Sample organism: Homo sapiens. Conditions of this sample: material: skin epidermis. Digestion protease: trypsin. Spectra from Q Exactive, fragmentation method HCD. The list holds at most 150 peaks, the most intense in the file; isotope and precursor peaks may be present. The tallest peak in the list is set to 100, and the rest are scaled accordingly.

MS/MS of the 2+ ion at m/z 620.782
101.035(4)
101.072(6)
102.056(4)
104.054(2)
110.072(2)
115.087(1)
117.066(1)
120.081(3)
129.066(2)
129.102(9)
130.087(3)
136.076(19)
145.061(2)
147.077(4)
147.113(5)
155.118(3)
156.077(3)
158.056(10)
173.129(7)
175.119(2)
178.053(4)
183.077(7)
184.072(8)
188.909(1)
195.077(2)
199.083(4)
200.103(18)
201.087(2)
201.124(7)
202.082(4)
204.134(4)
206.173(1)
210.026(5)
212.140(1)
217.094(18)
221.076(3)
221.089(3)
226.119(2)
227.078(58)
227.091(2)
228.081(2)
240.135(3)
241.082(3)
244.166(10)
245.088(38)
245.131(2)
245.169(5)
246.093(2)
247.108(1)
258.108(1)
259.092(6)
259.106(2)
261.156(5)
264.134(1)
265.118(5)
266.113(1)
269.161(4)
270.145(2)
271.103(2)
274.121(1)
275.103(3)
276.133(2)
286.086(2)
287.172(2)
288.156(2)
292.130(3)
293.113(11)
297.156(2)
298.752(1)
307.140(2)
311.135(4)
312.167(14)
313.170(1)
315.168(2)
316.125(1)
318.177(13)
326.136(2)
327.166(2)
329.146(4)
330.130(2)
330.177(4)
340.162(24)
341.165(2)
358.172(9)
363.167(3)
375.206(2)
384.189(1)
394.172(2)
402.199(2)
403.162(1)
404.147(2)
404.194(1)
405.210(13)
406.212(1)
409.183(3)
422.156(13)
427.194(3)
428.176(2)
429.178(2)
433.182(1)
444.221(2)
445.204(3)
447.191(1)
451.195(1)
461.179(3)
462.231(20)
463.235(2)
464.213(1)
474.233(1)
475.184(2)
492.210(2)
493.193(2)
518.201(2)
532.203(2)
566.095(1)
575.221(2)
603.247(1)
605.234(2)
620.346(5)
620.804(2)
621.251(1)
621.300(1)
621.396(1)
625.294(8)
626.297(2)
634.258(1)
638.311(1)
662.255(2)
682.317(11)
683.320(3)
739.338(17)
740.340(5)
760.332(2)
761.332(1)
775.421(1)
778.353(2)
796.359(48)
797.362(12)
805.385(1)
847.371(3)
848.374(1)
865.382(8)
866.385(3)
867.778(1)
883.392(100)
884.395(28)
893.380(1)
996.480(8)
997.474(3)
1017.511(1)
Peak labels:
  147.113 y1
  204.134 y2
  261.156 y3
  318.177 y4
  405.210 y5
  462.231 y6
  625.294 y7
  682.317 y8
  739.338 y9
  796.359 y10
  883.392 y11
  996.480 y12
  101.035 b1
  158.056 b2
  245.088 b3
  358.172 b4
  445.204 b5
  129.102 y1-18
  130.087 y1-17
  444.221 y6-18
  778.353 y10-18
  865.382 y11-18
  227.078 b3-18
  340.162 b4-18
  427.194 b5-18
  217.094 a3
  330.177 a4
  117.066 internal GS-28
  145.061 internal GS
  173.129 internal SI-28
  184.072 internal SGG-18
  201.124 internal SI
  202.082 internal SGG
  259.106 internal SGGG
  270.145 internal SIS-18
  288.156 internal SIS
  315.168 internal ISGG
  136.076 imm Y
  228.081 b3-18 13C
  246.093 b3 13C
  341.165 b4-18 13C
  406.212 y5 13C
  463.235 y6 13C
  626.297 y7 13C
  683.320 y8 13C
  740.340 y9 13C
  797.362 y10 13C
  866.385 y11-18 13C
  884.395 y11 13C
Peptide call: (carb)-GGSISGGGYGSGGGK
Match confidence: 85%
Chemical formula: C49H77N17O21
Explained intensity: 67%
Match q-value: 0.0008
From protein: Keratin, type II cytoskeletal 2 epidermal (KRT2, P35908)
Protein positions: 581-595
Observed mass: 1239.549 Da
Stretches of unproven order: none